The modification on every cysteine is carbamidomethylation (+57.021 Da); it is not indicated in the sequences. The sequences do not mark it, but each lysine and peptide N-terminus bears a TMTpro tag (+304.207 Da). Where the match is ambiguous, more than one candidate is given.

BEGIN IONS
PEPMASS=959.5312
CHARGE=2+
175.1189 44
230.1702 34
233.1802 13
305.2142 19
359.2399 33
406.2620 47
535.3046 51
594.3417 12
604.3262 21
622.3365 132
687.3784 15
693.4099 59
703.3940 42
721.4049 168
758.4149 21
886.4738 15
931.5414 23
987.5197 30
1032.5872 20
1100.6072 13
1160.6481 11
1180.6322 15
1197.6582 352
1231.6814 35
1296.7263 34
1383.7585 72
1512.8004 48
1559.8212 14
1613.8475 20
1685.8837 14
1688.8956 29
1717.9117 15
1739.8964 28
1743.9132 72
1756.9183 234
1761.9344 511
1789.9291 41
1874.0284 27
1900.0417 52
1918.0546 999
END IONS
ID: TESVPLTQAAQEALR
ID confidence: 99%
PTMs: only the fixed ones; Formula: C76[13C]7H141N21[15N]2O28; Theoretical neutral mass: 1917.0492 Da; Precursor mass error: -0.7 ppm; Cleavages seen: 11 of 14; Protein match: Titin (TTN, A0A9F5I8Y1); Species: Python bivittatus; Order taken from the database: A10-E12, A13-L14
Matched peaks: 1918.05 parent, 1197.66 y11, 721.40 b4, 622.34 b3, 1383.76 y13, 693.41 a4, 535.30 b2, 1512.80 y14, 406.26 b1, 175.12 y1, 703.39 b4-18, 1231.68 b9, 1296.73 y12, 359.24 y3, 987.52 y9, 931.54 b6, 758.41 y7, 604.33 b3-18, 1613.85 b13-17, 1032.59 b7, 305.21 tag ion, 886.47 y8, 687.38 y6, 1180.63 y11-17, 1559.82 b12, 1100.61 y10, 594.34 a3, 1160.65 b8

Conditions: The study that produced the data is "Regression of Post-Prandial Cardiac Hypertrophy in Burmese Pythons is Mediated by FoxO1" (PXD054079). The biological source of the sample is Python bivittatus. Recorded for this sample: material: heart ventricle tissue; mixed: pooled feeding timepoints (TMT multiplex). The proteins had been digested by trypsin. Measured on Q Exactive HF-X. Processing: isotope clusters collapsed and converted to charge 1; other peaks left as measured.